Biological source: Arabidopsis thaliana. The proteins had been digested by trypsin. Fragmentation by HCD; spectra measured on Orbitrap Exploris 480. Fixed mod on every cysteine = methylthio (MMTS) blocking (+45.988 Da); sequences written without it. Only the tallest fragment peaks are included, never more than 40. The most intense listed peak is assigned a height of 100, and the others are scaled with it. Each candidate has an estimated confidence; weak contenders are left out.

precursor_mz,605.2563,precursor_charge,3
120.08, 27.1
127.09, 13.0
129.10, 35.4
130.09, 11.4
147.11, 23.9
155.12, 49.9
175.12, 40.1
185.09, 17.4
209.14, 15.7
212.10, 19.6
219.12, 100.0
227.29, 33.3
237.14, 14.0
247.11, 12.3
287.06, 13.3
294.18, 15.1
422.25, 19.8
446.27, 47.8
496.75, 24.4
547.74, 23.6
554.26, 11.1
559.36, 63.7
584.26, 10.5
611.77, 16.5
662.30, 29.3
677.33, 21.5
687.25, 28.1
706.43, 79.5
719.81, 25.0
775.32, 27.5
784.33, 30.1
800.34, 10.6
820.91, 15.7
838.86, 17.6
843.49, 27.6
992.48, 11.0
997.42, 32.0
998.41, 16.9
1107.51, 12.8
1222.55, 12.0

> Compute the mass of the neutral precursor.
Neutral mass: 1812.747 Da; formula: (m/z − 1.00728) × 3.

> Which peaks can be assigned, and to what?
219.12  a2
706.43  y6
559.36  y5
446.27  y4
175.12  y1
784.33  y13^2
662.30  y11^2
843.49  y7
775.32  y13-18^2
120.08  immonium F
719.81  y12^2
496.75  y8^2
422.25  y7^2
611.77  y10^2
287.06  internal CH
1107.51  y9
247.11  b2
1222.55  y10
554.26  y9^2
992.48  y8

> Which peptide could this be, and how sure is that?
M(ox)VEDTDDCHFISALR, 99%

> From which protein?
DUF676 domain-containing protein (Q9LU56), residues 218 to 232 (not unique: other genes encoding it, 3).

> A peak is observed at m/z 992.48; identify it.
m/z 992.48 = y8; the last 8 residues (CHFISALR), charge 1+.

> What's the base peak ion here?
At m/z 219.12: a2, corresponding to the first 2 residues (MV), charge 1+, minus CO.